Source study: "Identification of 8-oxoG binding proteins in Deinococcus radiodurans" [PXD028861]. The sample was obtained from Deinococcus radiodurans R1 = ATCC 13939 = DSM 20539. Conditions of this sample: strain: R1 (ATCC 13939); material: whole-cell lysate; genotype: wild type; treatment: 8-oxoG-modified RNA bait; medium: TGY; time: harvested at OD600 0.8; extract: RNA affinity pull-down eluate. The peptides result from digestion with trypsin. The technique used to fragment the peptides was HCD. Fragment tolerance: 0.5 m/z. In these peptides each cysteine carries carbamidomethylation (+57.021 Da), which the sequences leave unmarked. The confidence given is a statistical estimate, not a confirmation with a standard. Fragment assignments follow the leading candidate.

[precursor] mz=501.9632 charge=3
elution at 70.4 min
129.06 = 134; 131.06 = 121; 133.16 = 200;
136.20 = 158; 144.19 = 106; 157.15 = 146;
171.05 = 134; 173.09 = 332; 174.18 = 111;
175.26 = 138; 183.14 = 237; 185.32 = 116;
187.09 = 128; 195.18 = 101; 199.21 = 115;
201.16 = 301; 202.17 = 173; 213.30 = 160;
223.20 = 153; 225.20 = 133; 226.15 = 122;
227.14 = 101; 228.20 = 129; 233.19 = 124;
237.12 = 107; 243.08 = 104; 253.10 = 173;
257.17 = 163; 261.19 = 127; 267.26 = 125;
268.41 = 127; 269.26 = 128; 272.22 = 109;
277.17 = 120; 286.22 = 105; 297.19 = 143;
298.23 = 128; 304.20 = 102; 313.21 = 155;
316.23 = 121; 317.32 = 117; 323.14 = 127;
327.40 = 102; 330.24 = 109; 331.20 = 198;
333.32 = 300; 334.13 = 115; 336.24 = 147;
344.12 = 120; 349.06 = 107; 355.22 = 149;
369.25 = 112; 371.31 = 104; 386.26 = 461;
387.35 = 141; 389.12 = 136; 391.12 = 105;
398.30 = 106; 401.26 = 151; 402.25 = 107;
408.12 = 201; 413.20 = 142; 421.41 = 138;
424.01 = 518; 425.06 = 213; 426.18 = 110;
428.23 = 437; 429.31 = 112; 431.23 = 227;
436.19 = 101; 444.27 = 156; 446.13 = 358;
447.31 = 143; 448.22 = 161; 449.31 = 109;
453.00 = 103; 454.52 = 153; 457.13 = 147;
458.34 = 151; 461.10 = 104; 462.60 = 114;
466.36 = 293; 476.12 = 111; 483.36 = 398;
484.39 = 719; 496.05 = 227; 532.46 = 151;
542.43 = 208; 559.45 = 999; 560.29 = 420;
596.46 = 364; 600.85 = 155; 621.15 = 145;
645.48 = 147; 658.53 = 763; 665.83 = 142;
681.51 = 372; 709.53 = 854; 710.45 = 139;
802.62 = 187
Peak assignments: y_1 = 175.26, y_3 = 333.32, y_5 = 559.45, y_6 = 658.53, b_3 = 386.26, b_4 = 483.36, b_5 = 596.46, b_6 = 709.53, b_7++ = 424.01, y_5-NH3 = 542.43, b_3-NH3 = 369.25, b_3 13C = 387.35, y_5 13C = 560.29, b_6 13C = 710.45
Shortlist:
  NRDPLLHVIITGR - 99%
Mods: none
Molecular formula: C66H114N22O18
Calculated monoisotopic mass: 1502.8681 Da
Precursor mass error: -0.2 ppm
Matched intensity: 30%
Backbone bonds with an ion: 8 of 12
Neutral mass: 1502.868 Da